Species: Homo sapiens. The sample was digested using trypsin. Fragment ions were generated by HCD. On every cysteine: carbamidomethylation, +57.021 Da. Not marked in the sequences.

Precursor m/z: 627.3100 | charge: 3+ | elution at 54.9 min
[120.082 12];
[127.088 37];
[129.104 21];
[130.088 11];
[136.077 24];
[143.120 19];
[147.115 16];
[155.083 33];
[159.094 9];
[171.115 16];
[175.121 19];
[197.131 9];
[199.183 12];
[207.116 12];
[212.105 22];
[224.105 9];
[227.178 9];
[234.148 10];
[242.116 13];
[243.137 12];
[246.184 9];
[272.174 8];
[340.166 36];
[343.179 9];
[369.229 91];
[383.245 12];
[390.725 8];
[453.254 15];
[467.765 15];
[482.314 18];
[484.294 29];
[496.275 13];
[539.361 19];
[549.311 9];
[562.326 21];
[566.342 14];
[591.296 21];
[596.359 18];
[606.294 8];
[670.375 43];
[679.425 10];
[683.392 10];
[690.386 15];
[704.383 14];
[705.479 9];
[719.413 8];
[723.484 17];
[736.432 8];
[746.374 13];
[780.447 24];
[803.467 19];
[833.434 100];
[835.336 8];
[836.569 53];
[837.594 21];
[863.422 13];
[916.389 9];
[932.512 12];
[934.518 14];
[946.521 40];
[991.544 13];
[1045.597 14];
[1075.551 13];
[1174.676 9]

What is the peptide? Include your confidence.
GPSFADMEVLYWTHVK [firm]

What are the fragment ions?
y6	833.434
y5	670.375
y7	946.521
a2	127.088
b2	155.083
y4	484.294
imm. Y	136.077
y1-18	129.104
y1	147.115
y8	1045.597
b3	242.116
y12(2+)	746.374
y14(2+)	863.422
imm. F	120.082
y3	383.245
y1-17	130.088
imm. W	159.094
b9-18	916.389
b3-18	224.105
y2	246.184
b8	835.336

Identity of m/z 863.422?
For m/z 863.422, the assignment is y14(2+): the last 14 residues (SFADMEVLYWTHVK), charge 2+.

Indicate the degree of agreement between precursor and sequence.
Calculated m/z 627.3064 implies an error of +5.7 ppm.

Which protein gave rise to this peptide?
Condensin-2 complex subunit H2 (NCAPH2, Q6IBW4), residues 383 to 398.